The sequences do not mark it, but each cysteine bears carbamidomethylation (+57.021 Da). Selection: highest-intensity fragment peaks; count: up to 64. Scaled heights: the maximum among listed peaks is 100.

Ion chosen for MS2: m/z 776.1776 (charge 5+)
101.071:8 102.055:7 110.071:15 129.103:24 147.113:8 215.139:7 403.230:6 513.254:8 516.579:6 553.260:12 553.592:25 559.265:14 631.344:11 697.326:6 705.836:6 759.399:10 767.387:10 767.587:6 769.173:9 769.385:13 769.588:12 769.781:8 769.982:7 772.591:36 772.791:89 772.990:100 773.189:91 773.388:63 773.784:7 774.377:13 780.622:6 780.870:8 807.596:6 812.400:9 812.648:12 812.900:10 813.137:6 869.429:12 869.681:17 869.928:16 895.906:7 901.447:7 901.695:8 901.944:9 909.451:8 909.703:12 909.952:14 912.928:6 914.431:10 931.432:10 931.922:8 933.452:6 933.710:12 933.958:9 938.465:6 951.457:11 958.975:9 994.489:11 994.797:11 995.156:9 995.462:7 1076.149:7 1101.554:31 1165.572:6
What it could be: {"ELEQLNREKDRDFSVGVADQHQQEEHQLDQQK": "high, 90%"}
Modified residues: none; Elemental formula: C161H254N52O60; Calculated monoisotopic mass: 3875.8423 Da; Intensity explained: 21%; Bond coverage: 11 of 31; Precursor neutral mass: 3875.852 Da; Residues whose order the peaks leave open: E1-G16, Q22-E24, E25-H26, L28-D29
Fragment assignments:
- 1101.554: b19^2
- 129.103: y1-18
- 110.071: imm. H
- 559.265: y13^3
- 631.344: y5
- 951.457: b24^3
- 759.399: y6
- 931.432: y15^2
- 958.975: b16^2
- 147.113: y1
- 101.071: imm. Q
- 513.254: y8^2
- 895.906: y14^2
- 215.139: a2
- 102.055: a1
- 516.579: y12^3
- 705.836: y11^2
- 403.230: y3
- 1165.572: b20^2
- 697.326: y11-17^2

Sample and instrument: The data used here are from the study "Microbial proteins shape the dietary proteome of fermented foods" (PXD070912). Recorded for this sample: material: tempeh; extract: SDS lysate, S-Trap tryptic peptides. Proteins were subjected to digestion with trypsin. Recorded with HCD fragmentation (instrument: Orbitrap Exploris 480).